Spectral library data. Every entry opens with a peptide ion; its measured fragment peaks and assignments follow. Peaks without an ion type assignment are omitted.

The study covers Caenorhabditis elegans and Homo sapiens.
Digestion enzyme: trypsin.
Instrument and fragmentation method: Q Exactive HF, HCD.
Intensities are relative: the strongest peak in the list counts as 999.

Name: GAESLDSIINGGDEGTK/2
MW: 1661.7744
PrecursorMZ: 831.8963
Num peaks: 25
129.07 633 b2
129.10 672 y1-18
130.09 334 y1-17
147.11 727 y1
248.16 141 y2
258.11 311 b3
270.11 141 internal AES-18
288.12 298 internal AES
298.14 168 internal SLD-18
305.18 267 y3
316.15 180 internal SLD
327.13 248 b4-18
345.14 275 b4
416.22 169 y4-18
434.23 326 y4
549.25 133 y5
606.27 221 y6
642.28 163 b7-18
660.28 139 b7
663.30 414 y7
777.34 696 y8
890.42 999 y9
1003.50 199 y10
1090.54 278 y11
1205.56 460 y12
How sure: 99%

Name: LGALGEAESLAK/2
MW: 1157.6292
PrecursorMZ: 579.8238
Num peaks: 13
84.05 110 imm(E-18)
84.08 221 imm(K-17)
86.10 999 imm(L/I)
102.06 97 imm(E)
129.10 410 y1-18
130.09 199 y1-17
143.12 92 a2
147.11 481 y1
171.11 320 b2
201.12 136 y2-17
242.15 260 b3
618.35 63 y6
804.41 181 y8
How sure: 99%

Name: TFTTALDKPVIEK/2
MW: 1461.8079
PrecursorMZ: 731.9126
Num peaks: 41
102.06 54 imm(E)
120.08 206 imm(F)
129.10 309 y1-18
130.09 163 y1-17
147.11 281 y1
155.08 33 internal TA-18
169.13 44 internal PV-28
173.09 49 internal TA
185.17 117 internal VI-28
197.13 81 internal PV
201.12 88 internal LD-28
213.16 174 internal VI
215.14 79 internal IE-28
221.13 999 a2
229.12 37 internal LD
243.14 39 internal IE
244.13 53 internal DK
249.12 452 b2
256.13 116 internal TTA-18
258.14 185 y2-18
274.14 67 internal TTA
276.16 138 y2
310.21 67 internal PVI
332.16 100 b3-18
350.17 81 b3
389.24 104 y3
433.21 63 b4-18
438.31 28 internal KPVI
439.26 53 internal PVIE
504.24 59 b5-18
506.81 49 y9^2
557.33 95 y10^2
567.35 49 y5-18
585.36 305 y5
607.85 95 y11^2
713.46 160 y6
828.48 130 y7
941.58 148 y8
1012.61 141 y9
1113.65 135 y10
1214.70 152 y11
How sure: 99%

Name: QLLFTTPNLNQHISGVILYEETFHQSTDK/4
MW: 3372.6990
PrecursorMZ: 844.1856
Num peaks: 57
231.11 318 internal FT-18
233.17 389 internal LF-28
242.15 985 b2
244.13 165 y2-18
249.12 181 internal FT
249.16 125 internal LY-28
261.16 291 internal LF
262.14 164 y2
265.12 85 internal YE-28
266.12 122 internal QH
277.15 97 internal LY
293.11 147 internal YE
325.19 146 internal PNL
337.22 272 b3-18
338.21 447 b3-17
344.20 156 internal LFT-18
355.23 765 b3
357.21 124 internal ISGV
358.17 125 y6^2
362.21 109 internal LFT
363.19 111 y3
439.23 117 internal PNLN
450.22 348 y4
482.23 125 y8^2
484.29 108 b4-18
546.75 120 y9^2
560.27 117 y5-18
561.25 184 y5-17
578.28 375 y5
611.27 86 y10^2
686.39 111 b6-18
692.80 238 y11^2
695.37 151 b12-18^2
704.35 236 internal PNLNQH
715.34 704 y6
749.35 185 y12^2
805.89 128 y13^2
823.94 165 b15-18^2
862.41 405 y7
873.47 353 b16-18^2
897.49 84 b8-18
930.02 262 b17-18^2
963.45 526 y8
986.56 117 b18-18^2
1052.52 185 y18^2
1074.49 143 y9-18
1092.50 586 y9
1203.53 204 y10-18
1221.54 757 y10
1252.67 133 b11-18
1253.66 97 b11-17
1335.66 387 y23^2
1366.59 116 y11-18
1384.60 999 y11
1497.69 548 y12
1610.77 229 y13
1853.90 286 y16
How sure: 99%